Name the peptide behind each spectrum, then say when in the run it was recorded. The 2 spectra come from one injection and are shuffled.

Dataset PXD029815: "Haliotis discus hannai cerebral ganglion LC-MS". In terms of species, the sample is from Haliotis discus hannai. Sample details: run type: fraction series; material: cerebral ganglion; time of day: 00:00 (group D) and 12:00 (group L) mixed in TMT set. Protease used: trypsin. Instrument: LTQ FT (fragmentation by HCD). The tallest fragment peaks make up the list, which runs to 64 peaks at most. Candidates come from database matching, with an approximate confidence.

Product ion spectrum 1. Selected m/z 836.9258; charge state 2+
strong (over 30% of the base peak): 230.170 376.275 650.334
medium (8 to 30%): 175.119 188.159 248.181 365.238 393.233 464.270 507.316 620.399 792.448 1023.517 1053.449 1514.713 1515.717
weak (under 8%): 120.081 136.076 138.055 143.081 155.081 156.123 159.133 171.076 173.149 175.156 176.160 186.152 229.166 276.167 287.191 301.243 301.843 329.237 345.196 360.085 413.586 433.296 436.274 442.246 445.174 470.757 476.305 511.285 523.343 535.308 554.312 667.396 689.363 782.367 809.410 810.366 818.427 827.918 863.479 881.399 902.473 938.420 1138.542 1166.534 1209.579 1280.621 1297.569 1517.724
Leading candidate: [TMT6plex]-YAADC[Carbamidomethyl]AGDLMK[TMT6plex]
How sure: confident
Peak labels: 136.076 [immonium Y], 143.081 [int(AA)], 230.170 [whole tag], 365.238 [a1], 376.275 [y1], 393.233 [b1], 436.274 [a2], 464.270 [b2], 507.316 [y2], 535.308 [b3], 620.399 [y3], 650.334 [b4], 782.367 [a5], 792.448 [y5], 810.366 [b5], 827.918 [prec-H2O 2+], 863.479 [y6], 881.399 [b6], 938.420 [b7], 1023.517 [y7], 1053.449 [b8], 1138.542 [y8], 1166.534 [b9], 1209.579 [y9], 1280.621 [y10], 1297.569 [b10]
RT: 49.0 min

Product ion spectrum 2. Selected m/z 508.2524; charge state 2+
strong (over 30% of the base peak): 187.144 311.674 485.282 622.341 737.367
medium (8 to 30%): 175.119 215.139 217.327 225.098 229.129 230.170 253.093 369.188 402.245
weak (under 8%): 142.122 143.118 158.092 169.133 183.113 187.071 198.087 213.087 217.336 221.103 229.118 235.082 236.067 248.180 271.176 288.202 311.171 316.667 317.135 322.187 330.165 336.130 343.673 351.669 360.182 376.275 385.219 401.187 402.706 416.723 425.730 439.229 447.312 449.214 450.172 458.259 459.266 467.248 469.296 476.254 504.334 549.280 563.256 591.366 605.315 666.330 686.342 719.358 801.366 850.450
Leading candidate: TLDHM[Oxidation]NLR
How sure: confident
Peak labels: 158.092 [y1-NH3], 175.119 [y1], 187.144 [a2], 215.139 [b2], 271.176 [y2-NH3], 288.202 [y2], 311.674 [y5-CH4SO 2+], 330.165 [b3], 343.673 [y5 2+], 369.188 [y6-CH4SO 2+], 385.219 [y3-NH3], 401.187 [y6 2+], 402.245 [y3], 449.214 [b4-H2O], 476.254 [prec-CH4SO 2+], 485.282 [y4-CH4SO], 549.280 [y4], 622.341 [y5-CH4SO], 686.342 [y5], 737.367 [y6-CH4SO], 801.366 [y6], 850.450 [y7-CH4SO]
RT: 7.2 min